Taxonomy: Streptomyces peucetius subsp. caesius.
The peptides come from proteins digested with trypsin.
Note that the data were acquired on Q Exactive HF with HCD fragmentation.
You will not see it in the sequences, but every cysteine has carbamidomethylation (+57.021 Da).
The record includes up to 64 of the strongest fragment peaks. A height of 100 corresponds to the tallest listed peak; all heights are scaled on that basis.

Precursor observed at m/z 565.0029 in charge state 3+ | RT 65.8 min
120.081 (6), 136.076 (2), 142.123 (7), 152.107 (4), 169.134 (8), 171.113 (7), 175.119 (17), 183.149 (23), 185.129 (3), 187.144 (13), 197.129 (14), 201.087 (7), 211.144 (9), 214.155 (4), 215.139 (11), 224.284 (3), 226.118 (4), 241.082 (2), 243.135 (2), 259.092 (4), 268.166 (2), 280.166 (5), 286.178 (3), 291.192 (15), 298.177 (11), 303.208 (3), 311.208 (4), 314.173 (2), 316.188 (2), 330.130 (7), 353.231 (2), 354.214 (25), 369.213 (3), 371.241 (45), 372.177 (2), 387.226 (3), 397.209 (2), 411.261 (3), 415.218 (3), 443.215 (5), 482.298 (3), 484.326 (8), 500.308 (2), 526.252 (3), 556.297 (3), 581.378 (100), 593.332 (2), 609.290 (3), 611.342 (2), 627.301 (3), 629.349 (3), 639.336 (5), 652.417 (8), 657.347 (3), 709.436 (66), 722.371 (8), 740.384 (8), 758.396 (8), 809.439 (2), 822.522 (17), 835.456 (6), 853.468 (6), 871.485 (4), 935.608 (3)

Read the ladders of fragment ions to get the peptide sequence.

With m/z 565.0029 and charge 3+, the precursor has a neutral mass of 1691.987 Da.

y series, read from the C-terminus, starting from water plus a proton (19.018):
y1 175.119: +156.101 = R
y3 371.241: +196.122 = a mass that would fit P + V
y4 484.326: +113.085 = L/I
y5 581.378: +97.052 = P
y6 652.417: +71.039 = A
y7 709.436: +57.019 = G
y8 822.522: +113.086 = L/I
y9 935.608: +113.086 = L/I
From: last y ion; to: whole peptide (MH+); difference: 757.39 = a gap of unknown composition

b ions: N-terminus first, starting mass one proton (1.007):
b2 215.139: +214.132 = a mass that would fit L/I + T
b3 316.188: +101.049 = T
b5 500.308: +184.120 = a mass that would fit A + L/I
b6 629.349: +129.041 = E
b7 758.396: +129.047 = E
b8 871.485: +113.089 = L/I

From these steps alone: (214.132 Da)T(184.120 Da)EELLGAPL(196.122 Da)R. Read L as L or I.

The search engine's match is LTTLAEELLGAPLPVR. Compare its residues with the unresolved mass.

214.132 = LT (calculated 214.132)
184.120 = LA (calculated 184.121)
196.122 = PV (calculated 196.121)
The peptide's calculated mass is 1691.982 Da.

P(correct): 99%
Assigned peaks:
y(1) +R 175.119
y(3) +PV 371.241
y(4) +L 484.326
y(5) +P 581.378
y(5)^2 291.192
y(6) +A 652.417
y(7) +G 709.436
y(8) +L 822.522
y(9) +L 935.608
b(2) +LT 215.139
b(3) +T 316.188
b(5) +LA 500.308
b(6) +E 629.349
b(7) +E 758.396
b(8) +L 871.485
y(3)-H2O 353.231
y(3)-NH3 354.214
b(2)-H2O 197.129
b(3)-H2O 298.177
b(4)-H2O 411.261
b(5)-H2O 482.298
b(6)-H2O 611.342
b(7)-H2O 740.384
b(8)-H2O 853.468
a(2) 187.144
int(LG) 171.113
int(PL-CO) 183.149
int(LA) 185.129
int(AE) 201.087
int(PL) 211.144
int(GAP) 226.118
int(EE-H2O) 241.082
int(EL) 243.135
int(EE) 259.092
int(TLA-H2O) 268.166
int(TLA) 286.178
int(LAE) 314.173
int(AEE) 330.130
int(EEL) 372.177
int(TTLA) 387.226
int(TLAE) 415.218
int(LAEE) 443.215